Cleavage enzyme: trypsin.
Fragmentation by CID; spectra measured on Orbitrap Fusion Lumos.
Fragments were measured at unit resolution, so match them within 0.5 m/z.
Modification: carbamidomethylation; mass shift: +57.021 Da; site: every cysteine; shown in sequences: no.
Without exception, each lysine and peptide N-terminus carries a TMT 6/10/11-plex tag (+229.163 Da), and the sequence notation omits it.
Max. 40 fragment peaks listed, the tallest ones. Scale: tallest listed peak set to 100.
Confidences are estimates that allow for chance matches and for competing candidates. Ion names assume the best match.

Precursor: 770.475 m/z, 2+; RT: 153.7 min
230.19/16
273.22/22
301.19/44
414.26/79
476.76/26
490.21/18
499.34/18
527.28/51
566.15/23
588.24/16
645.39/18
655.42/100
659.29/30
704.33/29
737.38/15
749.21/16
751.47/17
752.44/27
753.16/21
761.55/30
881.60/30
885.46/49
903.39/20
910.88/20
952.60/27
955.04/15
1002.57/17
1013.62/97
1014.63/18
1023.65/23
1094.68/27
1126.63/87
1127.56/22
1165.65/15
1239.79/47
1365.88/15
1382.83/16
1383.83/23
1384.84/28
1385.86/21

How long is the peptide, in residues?
Residues: 13.

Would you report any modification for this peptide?
No, nothing to report.

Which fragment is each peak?
y6 at 588.24 | y7 at 659.29 | y9 at 885.46 | y10 at 1013.62 | y11 at 1126.63 | y12 at 1239.79 | b1 at 301.19 | b2 at 414.26 | b3 at 527.28 | b4 at 655.42 | b6 at 881.60 | b7 at 952.60 | b8 at 1023.65 | b9 at 1094.68 | b10 at 1165.65 | b12 at 1365.88 | b5-17 at 751.47 | a1 at 273.22 | a3 at 499.34 | parent-18(2+) at 761.55 | y10 M+1 at 1014.63 | y11 M+1 at 1127.56

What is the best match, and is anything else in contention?
- ALIQILAAAAAER (prob. 99%)

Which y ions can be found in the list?
y6, y7, y9, y10, y11 and y12.

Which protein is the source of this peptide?
Poly(ADP-ribose) glycohydrolase (PARG, Q86W56), residues 883 to 895.

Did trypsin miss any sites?
No missed sites.

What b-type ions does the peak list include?
b1, b2, b3, b4, b6, b7, b8, b9, b10 and b12.